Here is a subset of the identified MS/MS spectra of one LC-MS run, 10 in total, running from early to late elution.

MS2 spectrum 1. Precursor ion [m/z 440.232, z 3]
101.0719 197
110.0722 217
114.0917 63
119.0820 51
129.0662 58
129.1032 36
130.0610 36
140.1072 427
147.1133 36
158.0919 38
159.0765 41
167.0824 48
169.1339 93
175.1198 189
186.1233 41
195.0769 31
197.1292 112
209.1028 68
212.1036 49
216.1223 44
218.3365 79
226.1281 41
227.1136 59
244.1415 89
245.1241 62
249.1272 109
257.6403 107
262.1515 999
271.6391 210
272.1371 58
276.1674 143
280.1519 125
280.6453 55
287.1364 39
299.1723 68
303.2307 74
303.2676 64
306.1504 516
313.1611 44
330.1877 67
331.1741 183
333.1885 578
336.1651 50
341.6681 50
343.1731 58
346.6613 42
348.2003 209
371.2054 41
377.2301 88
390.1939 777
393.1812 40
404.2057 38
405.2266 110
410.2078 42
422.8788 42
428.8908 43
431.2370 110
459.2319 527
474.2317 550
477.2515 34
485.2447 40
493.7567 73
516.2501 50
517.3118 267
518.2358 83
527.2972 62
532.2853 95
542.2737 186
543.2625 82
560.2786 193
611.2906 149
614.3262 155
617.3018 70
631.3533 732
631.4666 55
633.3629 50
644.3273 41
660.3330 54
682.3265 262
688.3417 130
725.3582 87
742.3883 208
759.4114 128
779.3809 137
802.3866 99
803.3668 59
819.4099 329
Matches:
1. RSSQTQNK[+56.0262]ASR (0.90)
PTMs: propionylation on K8
Calculated monoisotopic mass: 1317.6749 Da
Cleavages seen: 9 of 10
Neutral mass: 1317.674 Da
Explained peaks:
- immonium Q, 101.07
- y1-NH3, 158.09
- int(AS), 159.08
- y1, 175.12
- b2-H2O, 226.13
- b2-NH3, 227.11
- b2, 244.14
- y2-NH3, 245.12
- y2, 262.15
- b5-H2O++, 271.64
- b5++, 280.65
- int(NK[+56.0262]), 299.17
- b3-H2O, 313.16
- b3, 331.17
- y3, 333.19
- b6-NH3++, 336.17
- y6-H2O++, 371.21
- b7-NH3++, 393.18
- a4, 431.24
- b4, 459.23
- b8-NH3++, 485.24
- b8++, 493.76
- y4, 517.31
- a5, 532.29
- b5-H2O, 542.27
- b5-NH3, 543.26
- b5, 560.28
- y5-NH3, 614.33
- y5, 631.35
- b6, 688.34
- y6-NH3, 742.39
- y6, 759.41
- b7, 802.39

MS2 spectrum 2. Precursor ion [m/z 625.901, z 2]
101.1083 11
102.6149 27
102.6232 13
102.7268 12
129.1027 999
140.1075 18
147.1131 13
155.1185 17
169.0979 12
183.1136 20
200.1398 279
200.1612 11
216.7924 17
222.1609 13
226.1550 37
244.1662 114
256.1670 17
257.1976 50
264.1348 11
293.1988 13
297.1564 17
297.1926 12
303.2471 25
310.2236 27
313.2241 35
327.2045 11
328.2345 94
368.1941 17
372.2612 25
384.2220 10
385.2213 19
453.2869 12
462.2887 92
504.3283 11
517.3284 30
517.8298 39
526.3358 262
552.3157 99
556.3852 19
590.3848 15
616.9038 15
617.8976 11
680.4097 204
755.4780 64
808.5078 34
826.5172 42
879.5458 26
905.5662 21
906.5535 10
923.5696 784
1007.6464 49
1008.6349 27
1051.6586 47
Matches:
1. AKKPAGAAK[+56.0262]KPK (0.90)
PTMs: propionylation on K9
Calculated monoisotopic mass: 1249.7870 Da
Cleavages seen: 9 of 11
Protein match: Histone H1.4 (H1-4, P10412)
Neutral mass: 1249.787 Da
Explained peaks:
- immonium K, 101.11
- y1-H2O, 129.10
- y1, 147.11
- int(PA), 169.10
- b2-NH3, 183.11
- b2, 200.14
- y2-H2O, 226.16
- y2, 244.17
- int(AK[+56.0262]), 256.17
- int(KK), 257.20
- int(PAGA), 297.16
- int(KPA), 297.19
- b3-H2O, 310.22
- int(K[+56.0262]K), 313.22
- int(AAK[+56.0262]), 327.20
- b3, 328.23
- int(PAGAA), 368.19
- y3, 372.26
- int(GAAK[+56.0262]), 384.22
- y9++, 462.29
- b10++, 504.33
- y10++, 526.34
- int(PAGAAK[+56.0262]), 552.32
- y4, 556.39
- y11++, 590.38
- y7, 755.48
- y8, 826.52
- b9, 879.55
- y9, 923.57
- b10, 1007.65
- y10, 1051.66

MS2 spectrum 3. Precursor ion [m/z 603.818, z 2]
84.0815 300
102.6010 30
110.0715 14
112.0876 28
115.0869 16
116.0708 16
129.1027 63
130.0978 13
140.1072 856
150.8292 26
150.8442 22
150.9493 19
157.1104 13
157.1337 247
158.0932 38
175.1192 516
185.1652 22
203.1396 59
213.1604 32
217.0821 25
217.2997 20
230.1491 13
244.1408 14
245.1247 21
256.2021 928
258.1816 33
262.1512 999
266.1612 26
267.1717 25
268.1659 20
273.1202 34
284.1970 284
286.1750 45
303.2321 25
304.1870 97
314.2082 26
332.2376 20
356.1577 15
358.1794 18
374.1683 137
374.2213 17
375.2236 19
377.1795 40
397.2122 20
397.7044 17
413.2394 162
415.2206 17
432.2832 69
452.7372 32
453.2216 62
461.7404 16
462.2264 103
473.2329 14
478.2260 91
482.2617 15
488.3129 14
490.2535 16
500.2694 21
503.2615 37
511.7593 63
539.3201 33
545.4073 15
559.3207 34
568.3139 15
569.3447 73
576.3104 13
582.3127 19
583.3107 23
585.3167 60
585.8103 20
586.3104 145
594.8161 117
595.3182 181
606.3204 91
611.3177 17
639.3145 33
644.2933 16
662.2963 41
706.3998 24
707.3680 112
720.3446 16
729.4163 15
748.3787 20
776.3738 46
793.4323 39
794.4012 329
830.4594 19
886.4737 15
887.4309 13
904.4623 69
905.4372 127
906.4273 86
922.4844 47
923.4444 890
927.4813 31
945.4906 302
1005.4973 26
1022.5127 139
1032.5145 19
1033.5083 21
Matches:
1. K[+56.0262]VESTKTDSR (0.85)
2. [+56.0262]-KVESTKTDSR (0.05)
PTMs: propionylation on K1
Calculated monoisotopic mass: 1205.6252 Da
Cleavages seen: 9 of 9
Protein match: Peptidyl-prolyl cis-trans isomerase B (PPIB, P23284)
Neutral mass: 1205.621 Da
Explained peaks (best match):
- immonium K-NH3, 84.08
- immonium R-NH3, 112.09
- y1-H2O, 157.11
- a1, 157.13
- y1-NH3, 158.09
- y1, 175.12
- int(ES), 217.08
- int(TK), 230.15
- y2-H2O, 244.14
- y2-NH3, 245.12
- a2, 256.20
- y2, 262.15
- b2-NH3, 267.17
- b2, 284.20
- y3, 377.18
- y7++, 397.70
- b3, 413.24
- y8-H2O++, 453.22
- y8++, 462.23
- y4, 478.23
- b4-H2O, 482.26
- b4, 500.27
- y9++, 511.76
- b5-H2O, 583.31
- prec-H2O++, 594.82
- y5, 606.32
- y6, 707.37
- b6, 729.42
- y7, 794.40
- b7, 830.46
- y8-H2O, 905.44
- y8, 923.44
- b8-H2O, 927.48
- b8, 945.49
- y9, 1022.51
- b9, 1032.51

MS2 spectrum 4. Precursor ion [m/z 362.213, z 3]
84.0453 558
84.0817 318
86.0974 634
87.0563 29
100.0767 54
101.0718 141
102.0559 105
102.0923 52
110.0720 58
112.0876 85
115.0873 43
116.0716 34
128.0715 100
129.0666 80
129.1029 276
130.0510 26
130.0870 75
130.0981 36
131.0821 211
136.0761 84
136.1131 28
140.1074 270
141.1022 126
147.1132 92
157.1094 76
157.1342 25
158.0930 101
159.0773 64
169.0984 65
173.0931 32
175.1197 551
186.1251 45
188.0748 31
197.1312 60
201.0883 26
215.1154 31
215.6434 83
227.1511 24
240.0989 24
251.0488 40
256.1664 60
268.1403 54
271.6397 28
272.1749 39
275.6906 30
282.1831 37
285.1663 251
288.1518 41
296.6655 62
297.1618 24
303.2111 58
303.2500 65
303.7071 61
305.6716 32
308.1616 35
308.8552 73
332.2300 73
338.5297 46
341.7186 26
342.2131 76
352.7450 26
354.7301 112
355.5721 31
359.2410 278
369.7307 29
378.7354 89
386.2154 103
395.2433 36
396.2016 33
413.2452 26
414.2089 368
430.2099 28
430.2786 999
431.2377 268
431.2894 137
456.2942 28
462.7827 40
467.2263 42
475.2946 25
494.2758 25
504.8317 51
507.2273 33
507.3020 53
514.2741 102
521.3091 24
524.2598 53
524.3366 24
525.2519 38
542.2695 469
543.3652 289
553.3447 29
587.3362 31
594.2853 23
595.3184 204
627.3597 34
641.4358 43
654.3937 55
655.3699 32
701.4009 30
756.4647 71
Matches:
1. RQEQIAK[+56.0262]R (0.90)
PTMs: propionylation on K7
Calculated monoisotopic mass: 1083.6149 Da
Cleavages seen: 6 of 7
Protein match: Small ribosomal subunit protein eS6 (RPS6, P62753)
Neutral mass: 1083.617 Da
Explained peaks:
- immonium E-H2O, 84.05
- immonium L/I, 86.10
- immonium Q, 101.07
- immonium E, 102.06
- immonium R-NH3, 112.09
- y1-H2O, 157.11
- y1-NH3, 158.09
- y1, 175.12
- y3++, 215.64
- int(AK[+56.0262]), 256.17
- b2-NH3, 268.14
- b4++, 271.64
- b2, 285.17
- y2-NH3, 342.21
- y2, 359.24
- a3, 386.22
- b3-H2O, 396.20
- y3-NH3, 413.25
- b3, 414.21
- y3, 430.28
- a4, 514.27
- b4-H2O, 524.26
- b4-NH3, 525.25
- b4, 542.27
- y4, 543.37
- y5-NH3, 654.39

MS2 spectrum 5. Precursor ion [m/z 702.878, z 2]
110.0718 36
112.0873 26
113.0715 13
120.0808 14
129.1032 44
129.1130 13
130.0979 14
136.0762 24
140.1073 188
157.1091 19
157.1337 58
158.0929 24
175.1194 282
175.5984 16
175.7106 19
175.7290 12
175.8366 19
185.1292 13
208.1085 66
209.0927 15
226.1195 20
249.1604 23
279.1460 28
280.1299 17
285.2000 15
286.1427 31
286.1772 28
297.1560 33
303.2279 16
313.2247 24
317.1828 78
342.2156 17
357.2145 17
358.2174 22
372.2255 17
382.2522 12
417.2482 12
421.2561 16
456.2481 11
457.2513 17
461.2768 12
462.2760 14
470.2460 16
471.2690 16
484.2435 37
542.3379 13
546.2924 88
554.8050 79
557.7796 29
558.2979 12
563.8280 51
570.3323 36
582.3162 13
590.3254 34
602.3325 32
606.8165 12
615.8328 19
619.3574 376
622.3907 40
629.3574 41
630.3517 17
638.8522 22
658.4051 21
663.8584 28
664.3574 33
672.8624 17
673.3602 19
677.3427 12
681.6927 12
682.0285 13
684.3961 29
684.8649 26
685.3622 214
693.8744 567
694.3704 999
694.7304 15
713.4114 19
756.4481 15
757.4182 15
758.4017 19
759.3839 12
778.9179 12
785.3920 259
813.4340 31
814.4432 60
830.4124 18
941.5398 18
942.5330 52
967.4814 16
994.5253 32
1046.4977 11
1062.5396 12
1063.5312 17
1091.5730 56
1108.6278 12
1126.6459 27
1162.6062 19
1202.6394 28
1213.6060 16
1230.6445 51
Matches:
1. QPAPPREAHFVR (0.90)
PTMs: none
Calculated monoisotopic mass: 1403.7422 Da
Cleavages seen: 7 of 11
Neutral mass: 1403.741 Da
Explained peaks:
- immonium H, 110.07
- immonium R-NH3, 112.09
- immonium F, 120.08
- immonium R, 129.11
- y1-H2O, 157.11
- y1-NH3, 158.09
- y1, 175.12
- b2-H2O, 208.11
- b2-NH3, 209.09
- b2, 226.12
- b3-H2O, 279.15
- b3-NH3, 280.13
- b3, 297.16
- y3, 421.26
- b9-NH3++, 484.24
- y9-NH3++, 546.29
- y9++, 554.81
- b10-NH3++, 557.78
- y10++, 590.33
- b11-H2O++, 606.82
- b11++, 615.83
- y5, 629.36
- y11++, 638.85
- prec-H2O++, 693.87
- prec-NH3++, 694.37
- y6, 758.40
- b7-NH3, 759.38
- b8-NH3, 830.41
- b9-NH3, 967.48
- y8-NH3, 994.53
- y9-NH3, 1091.57
- y10-NH3, 1162.61
- b11-NH3, 1213.61
- b11, 1230.64

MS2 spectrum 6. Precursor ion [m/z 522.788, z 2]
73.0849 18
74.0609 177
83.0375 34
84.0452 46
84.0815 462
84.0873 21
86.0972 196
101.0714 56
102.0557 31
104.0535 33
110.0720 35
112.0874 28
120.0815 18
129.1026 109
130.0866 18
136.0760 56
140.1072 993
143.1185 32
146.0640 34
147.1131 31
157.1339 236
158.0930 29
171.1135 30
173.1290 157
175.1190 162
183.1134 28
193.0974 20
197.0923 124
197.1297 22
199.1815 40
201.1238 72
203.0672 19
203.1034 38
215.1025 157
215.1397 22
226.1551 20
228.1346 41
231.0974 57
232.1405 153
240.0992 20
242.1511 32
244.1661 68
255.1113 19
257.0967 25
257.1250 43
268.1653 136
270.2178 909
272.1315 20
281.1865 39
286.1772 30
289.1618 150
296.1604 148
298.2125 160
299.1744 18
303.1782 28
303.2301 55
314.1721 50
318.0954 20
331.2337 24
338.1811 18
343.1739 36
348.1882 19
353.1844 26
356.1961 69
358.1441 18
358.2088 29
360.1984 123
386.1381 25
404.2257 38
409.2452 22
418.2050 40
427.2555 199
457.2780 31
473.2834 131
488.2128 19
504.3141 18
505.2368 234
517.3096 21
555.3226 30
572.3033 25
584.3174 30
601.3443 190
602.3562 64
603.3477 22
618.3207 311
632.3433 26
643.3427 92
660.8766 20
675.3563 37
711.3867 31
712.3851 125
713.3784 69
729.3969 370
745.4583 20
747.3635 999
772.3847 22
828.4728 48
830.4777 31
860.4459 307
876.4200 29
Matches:
1. K[+56.0262]LELSENR (0.90)
PTMs: propionylation on K1
Calculated monoisotopic mass: 1043.5611 Da
Cleavages seen: 7 of 7
Protein match: Acidic leucine-rich nuclear phosphoprotein 32 family member B (ANP32B, Q92688)
Neutral mass: 1043.561 Da
Explained peaks:
- immonium E-H2O, 84.05
- immonium L/I, 86.10
- immonium E, 102.06
- immonium R-NH3, 112.09
- a1, 157.13
- y1-NH3, 158.09
- int(LS-CO), 173.13
- y1, 175.12
- int(LS-H2O), 183.11
- int(LS), 201.12
- a2, 270.22
- b2-NH3, 281.19
- y2, 289.16
- b2, 298.21
- b3-H2O, 409.25
- y3, 418.21
- b3, 427.26
- y4-NH3, 488.21
- y4, 505.24
- y5, 618.32
- y6, 747.36
- y7, 860.45

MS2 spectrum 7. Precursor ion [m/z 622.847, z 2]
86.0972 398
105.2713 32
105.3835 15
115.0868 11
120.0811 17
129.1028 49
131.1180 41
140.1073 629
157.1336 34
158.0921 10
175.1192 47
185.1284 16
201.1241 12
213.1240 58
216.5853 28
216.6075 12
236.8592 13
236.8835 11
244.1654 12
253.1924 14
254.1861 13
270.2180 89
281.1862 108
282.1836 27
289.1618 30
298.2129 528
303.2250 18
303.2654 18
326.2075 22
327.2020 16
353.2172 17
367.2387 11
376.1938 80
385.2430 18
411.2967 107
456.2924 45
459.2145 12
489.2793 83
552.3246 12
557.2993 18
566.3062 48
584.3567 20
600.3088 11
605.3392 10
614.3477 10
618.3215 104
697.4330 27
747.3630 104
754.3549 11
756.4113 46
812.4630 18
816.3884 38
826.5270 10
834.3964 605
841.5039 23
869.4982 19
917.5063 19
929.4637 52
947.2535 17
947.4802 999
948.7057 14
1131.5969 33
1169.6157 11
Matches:
1. LK[+56.0262]LSEELSGGR (0.90)
PTMs: propionylation on K2
Calculated monoisotopic mass: 1243.6772 Da
Cleavages seen: 9 of 10
Protein match: Actin-related protein 3 (ACTR3, P61158)
Neutral mass: 1243.679 Da
Explained peaks:
- immonium L/I, 86.10
- y1-NH3, 158.09
- y1, 175.12
- int(LS), 201.12
- a2, 270.22
- b2-NH3, 281.19
- y3, 289.16
- b2, 298.21
- y4, 376.19
- int(K[+56.0262]LS), 385.24
- b3, 411.30
- y5, 489.28
- y10-H2O++, 557.30
- y10++, 566.31
- y6-H2O, 600.31
- y6, 618.32
- y7, 747.36
- b6, 756.41
- y8-H2O, 816.39
- y8, 834.40
- a7, 841.50
- b7, 869.50
- y9-H2O, 929.46
- y9, 947.48
- y10, 1131.60

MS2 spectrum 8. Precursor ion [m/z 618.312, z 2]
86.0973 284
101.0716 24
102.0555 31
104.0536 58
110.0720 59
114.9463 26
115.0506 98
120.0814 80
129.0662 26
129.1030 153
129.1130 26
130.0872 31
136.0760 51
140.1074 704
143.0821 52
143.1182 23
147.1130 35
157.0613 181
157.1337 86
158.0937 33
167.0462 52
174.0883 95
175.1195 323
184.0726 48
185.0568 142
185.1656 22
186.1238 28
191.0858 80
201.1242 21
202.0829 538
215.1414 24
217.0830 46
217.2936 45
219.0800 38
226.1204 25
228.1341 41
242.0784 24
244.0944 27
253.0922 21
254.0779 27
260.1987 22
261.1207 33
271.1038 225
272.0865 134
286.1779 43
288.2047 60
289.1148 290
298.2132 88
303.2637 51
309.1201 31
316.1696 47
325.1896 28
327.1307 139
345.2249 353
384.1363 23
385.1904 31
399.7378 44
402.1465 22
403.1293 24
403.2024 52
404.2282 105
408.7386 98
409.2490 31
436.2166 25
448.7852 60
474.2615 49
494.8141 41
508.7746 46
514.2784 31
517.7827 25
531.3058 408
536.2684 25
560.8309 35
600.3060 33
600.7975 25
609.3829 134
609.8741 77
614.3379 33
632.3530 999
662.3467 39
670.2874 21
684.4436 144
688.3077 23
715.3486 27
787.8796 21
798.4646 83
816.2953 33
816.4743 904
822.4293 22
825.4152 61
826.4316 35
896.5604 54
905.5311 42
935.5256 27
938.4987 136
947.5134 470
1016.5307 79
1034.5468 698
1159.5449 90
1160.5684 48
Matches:
1. SNSMK[+56.0262]TWGLR (0.90)
PTMs: propionylation on K5
Calculated monoisotopic mass: 1234.6128 Da
Cleavages seen: 8 of 9
Protein match: Transmembrane protein 43 (TMEM43, Q9BTV4)
Neutral mass: 1234.609 Da
Explained peaks:
- immonium L/I, 86.10
- immonium M, 104.05
- immonium R, 129.11
- y1-NH3, 158.09
- a2, 174.09
- y1, 175.12
- b2-H2O, 184.07
- b2-NH3, 185.06
- int(SM-CO), 191.09
- b2, 202.08
- int(SM), 219.08
- a3, 261.12
- b3-H2O, 271.10
- b3-NH3, 272.09
- int(K[+56.0262]T), 286.18
- y2, 288.20
- b3, 289.11
- int(MK[+56.0262]), 316.17
- y3, 345.22
- int(SMK[+56.0262]-H2O), 385.19
- y6-H2O++, 399.74
- b4-H2O, 402.15
- b4-NH3, 403.13
- int(SMK[+56.0262]), 403.20
- y6++, 408.74
- y7++, 474.26
- y8-H2O++, 508.77
- y4-NH3, 514.28
- y8++, 517.78
- y4, 531.31
- y5-H2O, 614.34
- y5, 632.35
- y6-H2O, 798.46
- y6, 816.47
- y7, 947.51
- y8-H2O, 1016.53
- y8, 1034.55

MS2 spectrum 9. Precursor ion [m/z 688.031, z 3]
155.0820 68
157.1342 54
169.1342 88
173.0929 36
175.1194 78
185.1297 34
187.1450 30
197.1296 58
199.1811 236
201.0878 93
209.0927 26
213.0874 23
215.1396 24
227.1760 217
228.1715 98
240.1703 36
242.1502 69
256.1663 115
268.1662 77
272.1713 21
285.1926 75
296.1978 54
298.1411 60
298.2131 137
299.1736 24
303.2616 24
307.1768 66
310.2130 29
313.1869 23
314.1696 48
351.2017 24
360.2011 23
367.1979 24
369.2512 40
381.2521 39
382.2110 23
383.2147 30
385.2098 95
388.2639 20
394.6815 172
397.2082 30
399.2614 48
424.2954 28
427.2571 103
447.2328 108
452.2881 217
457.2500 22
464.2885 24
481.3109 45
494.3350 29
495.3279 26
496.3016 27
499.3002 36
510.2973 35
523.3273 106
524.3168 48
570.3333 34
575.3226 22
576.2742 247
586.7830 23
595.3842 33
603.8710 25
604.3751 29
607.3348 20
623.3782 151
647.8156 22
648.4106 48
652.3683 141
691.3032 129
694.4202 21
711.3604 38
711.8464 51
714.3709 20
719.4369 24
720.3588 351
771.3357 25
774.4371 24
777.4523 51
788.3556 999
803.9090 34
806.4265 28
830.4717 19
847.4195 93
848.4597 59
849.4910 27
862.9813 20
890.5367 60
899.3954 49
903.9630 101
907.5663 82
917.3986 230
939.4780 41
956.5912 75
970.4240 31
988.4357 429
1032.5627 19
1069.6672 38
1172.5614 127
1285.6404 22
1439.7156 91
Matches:
1. LLAEPVPGIK[+56.0262]AEPDESNAR (0.90)
PTMs: propionylation on K10
Calculated monoisotopic mass: 2061.0742 Da
Cleavages seen: 14 of 18
Neutral mass: 2061.071 Da
Explained peaks:
- int(PG), 155.08
- int(LA-CO), 157.13
- int(PV-CO), 169.13
- int(AE-CO), 173.09
- y1, 175.12
- int(LA), 185.13
- int(PV), 197.13
- a2, 199.18
- int(AE), 201.09
- int(PD), 213.09
- b2, 227.18
- int(K[+56.0262]A-CO), 228.17
- int(K[+56.0262]A), 256.17
- int(PGI), 268.17
- int(AEP), 298.14
- b3, 298.21
- int(LAE), 314.17
- int(PVPG), 351.20
- y3, 360.20
- int(K[+56.0262]AE-H2O), 367.20
- int(IK[+56.0262]A), 369.25
- int(K[+56.0262]AE), 385.21
- y7++, 394.68
- int(AEPV), 397.21
- a4, 399.26
- b4, 427.26
- y4, 447.23
- int(PGIK[+56.0262]), 452.29
- int(PVPGI), 464.29
- int(PGIK[+56.0262]A), 523.33
- y5, 576.27
- y10++, 586.78
- a6, 595.38
- b6, 623.38
- int(PVPGIK[+56.0262]), 648.41
- int(PGIK[+56.0262]AE), 652.37
- y6, 691.30
- y13-H2O++, 711.36
- y13-NH3++, 711.85
- y13++, 720.36
- y7-NH3, 771.34
- b8, 777.45
- y7, 788.36
- b9, 890.54
- y8-H2O, 899.40
- y8, 917.40
- y9-H2O, 970.42
- y9, 988.44
- y10, 1172.56
- y11, 1285.64
- y13, 1439.72

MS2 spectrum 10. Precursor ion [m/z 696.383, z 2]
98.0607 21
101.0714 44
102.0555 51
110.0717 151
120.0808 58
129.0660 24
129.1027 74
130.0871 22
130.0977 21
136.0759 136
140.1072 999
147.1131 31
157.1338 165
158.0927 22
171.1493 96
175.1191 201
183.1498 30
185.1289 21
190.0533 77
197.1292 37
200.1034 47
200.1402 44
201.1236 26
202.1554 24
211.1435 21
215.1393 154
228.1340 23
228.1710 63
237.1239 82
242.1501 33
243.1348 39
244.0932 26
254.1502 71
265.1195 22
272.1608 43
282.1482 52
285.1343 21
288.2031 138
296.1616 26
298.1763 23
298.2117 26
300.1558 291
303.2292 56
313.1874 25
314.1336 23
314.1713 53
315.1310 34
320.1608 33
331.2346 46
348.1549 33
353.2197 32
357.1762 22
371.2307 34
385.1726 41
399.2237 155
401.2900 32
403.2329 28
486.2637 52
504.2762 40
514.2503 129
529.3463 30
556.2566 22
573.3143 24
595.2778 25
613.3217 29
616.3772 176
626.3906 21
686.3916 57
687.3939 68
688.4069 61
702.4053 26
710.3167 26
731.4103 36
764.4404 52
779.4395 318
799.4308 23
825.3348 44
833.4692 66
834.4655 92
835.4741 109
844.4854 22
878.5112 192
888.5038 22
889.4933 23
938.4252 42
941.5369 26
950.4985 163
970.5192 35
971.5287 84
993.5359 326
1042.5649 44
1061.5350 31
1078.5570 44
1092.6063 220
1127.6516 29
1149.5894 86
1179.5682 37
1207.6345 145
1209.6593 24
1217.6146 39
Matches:
1. K[+56.0262]DVDVYSQILR (0.85)
PTMs: propionylation on K1
Calculated monoisotopic mass: 1390.7456 Da
Cleavages seen: 10 of 10
Protein match: Nuclear pore complex protein Nup85 (NUP85, Q9BW27)
Neutral mass: 1390.751 Da
Explained peaks:
- immonium Q, 101.07
- immonium Y, 136.08
- a1, 157.13
- y1-NH3, 158.09
- y1, 175.12
- a2, 272.16
- b2-H2O, 282.15
- y2, 288.20
- b2, 300.16
- int(VDV), 314.17
- a3, 371.23
- b3, 399.22
- y3, 401.29
- b4, 514.25
- y4, 529.35
- b5, 613.32
- y5, 616.38
- y6, 779.44
- y7, 878.51
- y8, 993.54
- y9, 1092.61
- y10, 1207.63

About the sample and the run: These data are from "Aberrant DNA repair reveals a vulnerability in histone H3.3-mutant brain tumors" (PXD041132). The analysed material came from Homo sapiens. The study asks how pediatric glioma histone H3.3 mutations (K27M, G34R, G34V) affect histone modifications alongside aberrant DNA repair. U2OS cells expressing SNAP-tagged wild-type or mutant H3.3 were extracted, and histone bands were profiled for post-translational modifications by label-free LC-MS/MS, with solvent blanks included. Sample conditions: strain: U2OS; material: cells (histone gel bands from total extract). Digestion: trypsin. The fragmentation method was HCD, and the measurements were made on Q Exactive HF.